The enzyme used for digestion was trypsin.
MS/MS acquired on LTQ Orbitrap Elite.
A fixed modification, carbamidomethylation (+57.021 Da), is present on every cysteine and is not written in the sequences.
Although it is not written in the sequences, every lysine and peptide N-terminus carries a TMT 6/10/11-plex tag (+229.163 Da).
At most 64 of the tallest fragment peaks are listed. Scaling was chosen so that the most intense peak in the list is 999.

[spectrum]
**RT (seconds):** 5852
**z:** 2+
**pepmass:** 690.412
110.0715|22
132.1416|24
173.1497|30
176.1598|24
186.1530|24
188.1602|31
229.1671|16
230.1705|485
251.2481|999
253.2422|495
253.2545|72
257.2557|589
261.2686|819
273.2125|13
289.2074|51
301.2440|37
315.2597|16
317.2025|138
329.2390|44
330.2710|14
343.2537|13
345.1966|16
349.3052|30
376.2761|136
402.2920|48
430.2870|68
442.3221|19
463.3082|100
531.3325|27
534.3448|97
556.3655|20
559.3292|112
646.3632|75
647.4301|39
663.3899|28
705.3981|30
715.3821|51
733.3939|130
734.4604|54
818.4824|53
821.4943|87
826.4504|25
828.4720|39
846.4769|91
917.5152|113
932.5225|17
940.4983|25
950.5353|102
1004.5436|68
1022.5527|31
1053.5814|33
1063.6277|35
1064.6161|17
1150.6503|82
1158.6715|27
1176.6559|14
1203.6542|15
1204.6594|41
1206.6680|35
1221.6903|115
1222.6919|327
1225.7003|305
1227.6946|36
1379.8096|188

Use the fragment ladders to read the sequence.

Precursor (2+) at m/z 690.412: neutral mass 1378.809 Da.

y series from the C-terminal end, starting value H2O + H+ (19.018):
y1 376.2761: +357.2583 = K(+229.16)
y2 463.3082: +87.0321 = S
y3 534.3448: +71.0366 = A
y4 647.4301: +113.0853 = L/I
y5 734.4604: +87.0303 = S
y6 821.4943: +87.0339 = S
y7 950.5353: +129.0410 = E
y8 1063.6277: +113.0924 = L/I
Delta mass, final y ion to intact peptide (MH+): 316.19 = S with the terminal +229.16

b ions in order from the N-terminus, measured from a proton (1.007):
b1 317.2025: +316.1952 = S with the terminal +229.16
b2 430.2870: +113.0845 = L/I
b3 559.3292: +129.0422 = E
b4 646.3632: +87.0340 = S
b5 733.3939: +87.0307 = S
b6 846.4769: +113.0830 = L/I
b7 917.5152: +71.0383 = A
b8 1004.5436: +87.0284 = S
From the end of the b ladder to the whole peptide (MH+, less water): 357.26 = K(+229.16)

So the match is SIESSLASK, and its mass works out to 1378.807 Da. Telling L from I takes more than these masses.

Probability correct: 0.99
Peak identities:
ion	m/z
tag ion	230.1705
a1	289.2074
b1	317.2025
y1	376.2761
a2	402.2920
b2	430.2870
y2	463.3082
a3	531.3325
y3	534.3448
b3	559.3292
b4	646.3632
y4	647.4301
a5	705.3981
b5-18	715.3821
b5	733.3939
y5	734.4604
a6	818.4824
y6	821.4943
b6-18	828.4720
b6	846.4769
b7	917.5152
y7-18	932.5225
y7	950.5353
b8	1004.5436
y8	1063.6277
prec	1379.8096
Probable second peptide in the scan: VLNYGTEK [z=2] - b2 442.3221, b3 556.3655, y4 663.3899, y5 826.4504, y6 940.4983, y7 1053.5814